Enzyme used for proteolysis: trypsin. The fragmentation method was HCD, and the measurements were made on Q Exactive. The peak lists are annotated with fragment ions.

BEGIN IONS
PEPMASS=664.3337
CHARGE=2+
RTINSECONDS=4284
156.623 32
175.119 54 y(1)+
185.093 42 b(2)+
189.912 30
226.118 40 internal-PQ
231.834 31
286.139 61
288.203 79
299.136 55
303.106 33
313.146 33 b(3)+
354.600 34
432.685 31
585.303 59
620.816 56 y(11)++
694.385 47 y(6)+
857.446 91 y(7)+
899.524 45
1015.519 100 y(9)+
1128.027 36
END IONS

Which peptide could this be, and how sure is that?
* SPQSAYLYGSVR (almost certain)

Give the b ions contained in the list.
b2 and b3.